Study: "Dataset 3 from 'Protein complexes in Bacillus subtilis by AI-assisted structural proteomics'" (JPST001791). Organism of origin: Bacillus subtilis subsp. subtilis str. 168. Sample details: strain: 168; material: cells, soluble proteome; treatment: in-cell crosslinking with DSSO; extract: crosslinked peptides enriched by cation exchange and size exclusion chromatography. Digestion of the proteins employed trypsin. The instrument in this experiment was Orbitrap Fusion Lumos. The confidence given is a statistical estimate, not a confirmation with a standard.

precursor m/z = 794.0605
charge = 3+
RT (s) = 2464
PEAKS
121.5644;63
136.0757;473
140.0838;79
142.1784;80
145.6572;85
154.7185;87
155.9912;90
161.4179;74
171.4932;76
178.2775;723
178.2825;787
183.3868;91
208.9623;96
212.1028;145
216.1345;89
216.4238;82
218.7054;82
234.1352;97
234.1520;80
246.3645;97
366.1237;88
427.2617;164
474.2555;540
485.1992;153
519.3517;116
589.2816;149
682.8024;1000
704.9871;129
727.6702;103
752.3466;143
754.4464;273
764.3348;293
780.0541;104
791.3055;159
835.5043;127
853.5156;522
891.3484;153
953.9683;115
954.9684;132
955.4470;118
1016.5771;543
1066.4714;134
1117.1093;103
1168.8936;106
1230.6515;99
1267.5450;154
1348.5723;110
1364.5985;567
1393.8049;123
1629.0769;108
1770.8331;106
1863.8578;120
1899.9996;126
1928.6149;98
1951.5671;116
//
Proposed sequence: NTSKPIIVYPNSGEQYDPETK (good)
Modifications: none
Formula: C105H162N26O37
Precursor mass error: +0.1 ppm
Bond coverage: 8 of 20
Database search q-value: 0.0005
Protein's organism: Bacillus subtilis
Residues whose order the peaks leave open: N1-I7, N11-S12, G13-Q15, P18-K21
Assignments: 474.2555 is y_4 | 589.2816 is y_5 | 752.3466 is y_6 | 1066.4714 is y_9 | 1267.5450 is y_11 | 1364.5985 is y_12 | 682.8024 is y_12^2 | 764.3348 is y_13^2 | 754.4464 is b_7 | 853.5156 is b_8 | 427.2617 is b_8^2 | 1016.5771 is b_9 | 953.9683 is b_17^2 | 835.5043 is b_8-H2O | 212.1028 is int. PN | 216.1345 is int. SK | 485.1992 is int. PNSGE | 136.0757 is imm Y